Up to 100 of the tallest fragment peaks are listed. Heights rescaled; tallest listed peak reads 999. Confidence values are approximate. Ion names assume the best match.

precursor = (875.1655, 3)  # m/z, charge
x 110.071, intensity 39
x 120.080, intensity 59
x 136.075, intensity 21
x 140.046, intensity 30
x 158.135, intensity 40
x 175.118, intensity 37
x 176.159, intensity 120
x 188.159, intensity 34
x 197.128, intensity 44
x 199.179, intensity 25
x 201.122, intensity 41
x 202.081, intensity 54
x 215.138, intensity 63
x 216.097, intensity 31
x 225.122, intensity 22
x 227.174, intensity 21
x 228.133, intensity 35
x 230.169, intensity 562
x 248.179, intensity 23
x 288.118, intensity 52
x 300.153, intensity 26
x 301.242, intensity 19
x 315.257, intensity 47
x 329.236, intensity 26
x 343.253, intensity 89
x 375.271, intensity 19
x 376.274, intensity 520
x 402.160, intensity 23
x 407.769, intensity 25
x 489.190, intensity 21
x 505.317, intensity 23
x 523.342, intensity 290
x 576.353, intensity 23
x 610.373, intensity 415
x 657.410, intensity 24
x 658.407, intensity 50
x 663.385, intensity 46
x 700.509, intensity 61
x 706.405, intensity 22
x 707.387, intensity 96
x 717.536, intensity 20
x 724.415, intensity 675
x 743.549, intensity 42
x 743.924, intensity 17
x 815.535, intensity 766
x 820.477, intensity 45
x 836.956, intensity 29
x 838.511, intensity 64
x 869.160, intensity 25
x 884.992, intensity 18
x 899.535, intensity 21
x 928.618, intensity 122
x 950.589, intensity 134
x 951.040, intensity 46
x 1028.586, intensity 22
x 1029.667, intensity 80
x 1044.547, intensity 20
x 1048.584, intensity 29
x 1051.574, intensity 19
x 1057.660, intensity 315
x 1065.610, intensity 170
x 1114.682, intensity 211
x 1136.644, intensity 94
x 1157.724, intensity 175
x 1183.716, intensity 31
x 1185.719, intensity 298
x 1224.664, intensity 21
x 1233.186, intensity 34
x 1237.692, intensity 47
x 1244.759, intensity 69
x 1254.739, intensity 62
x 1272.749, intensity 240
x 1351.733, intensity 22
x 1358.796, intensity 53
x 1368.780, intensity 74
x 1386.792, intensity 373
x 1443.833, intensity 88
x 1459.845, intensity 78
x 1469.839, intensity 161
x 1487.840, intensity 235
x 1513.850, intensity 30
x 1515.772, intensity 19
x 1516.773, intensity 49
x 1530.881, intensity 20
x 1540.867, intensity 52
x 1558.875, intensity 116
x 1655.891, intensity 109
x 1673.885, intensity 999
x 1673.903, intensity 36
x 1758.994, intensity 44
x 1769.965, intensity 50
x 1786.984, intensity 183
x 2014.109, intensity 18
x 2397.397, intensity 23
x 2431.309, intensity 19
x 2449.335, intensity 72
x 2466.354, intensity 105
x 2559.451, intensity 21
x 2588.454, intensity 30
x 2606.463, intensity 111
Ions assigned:
  376.274 y(1)
  523.342 y(2)
  610.373 y(3)
  724.415 y(4)
  950.589 y(6)
  1065.610 y(7)
  1136.644 y(8)
  1237.692 y(9)
  1351.733 y(10)
  343.253 b(1)
  700.509 b(2)
  815.535 b(3)
  928.618 b(4)
  1057.660 b(5)
  1114.682 b(6)
  1185.719 b(7)
  1272.749 b(8)
  1386.792 b(9)
  1487.840 b(10)
  1558.875 b(11)
  1673.903 b(12)
  1786.984 b(13)
  2014.109 b(15)
  706.405 y(4)-H2O
  707.387 y(4)-NH3
  820.477 y(5)-NH3
  1048.584 y(7)-NH3
  1254.739 b(8)-H2O
  1368.780 b(9)-H2O
  1469.839 b(10)-H2O
  1540.867 b(11)-H2O
  1655.891 b(12)-H2O
  1769.965 b(13)-NH3
  884.992 b(13)-H2O²⁺
  315.257 a(1)
  1029.667 a(5)
  1157.724 a(7)
  1244.759 a(8)
  1358.796 a(9)
  1459.845 a(10)
  1530.881 a(11)
  1758.994 a(13)
  869.160 parent-H2O³⁺
  199.179 int. LL-CO
  202.081 int. SN
  216.097 int. NT
  227.174 int. LL
  228.133 int. LN
  288.118 int. TAD
  300.153 int. LEG
  402.160 int. NTAD
  120.080 Imm-F
  230.169 whole tag
Best candidate: [TMT6plex]-LK[TMT6plex]DLEGASNTADLLNSFK[TMT6plex] (99%)
Modified residues: a TMT 6/10/11-plex tag on the N-terminus, a TMT 6/10/11-plex tag on K2 and a TMT 6/10/11-plex tag on K18
Formula: C108[13C]12H198N25[15N]3O36
Calculated monoisotopic mass: 2622.4837 Da
Backbone bonds with an ion: 17 of 17
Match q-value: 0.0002
Protein's organism: Nematostella vectensis
Residues the ladder does not order: none

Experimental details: Origin (species): Nematostella vectensis. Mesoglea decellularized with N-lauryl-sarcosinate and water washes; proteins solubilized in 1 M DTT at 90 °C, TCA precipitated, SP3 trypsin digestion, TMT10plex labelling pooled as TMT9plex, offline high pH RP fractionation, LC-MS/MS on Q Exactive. Protein digestion was performed with trypsin. MS instrument: Q Exactive.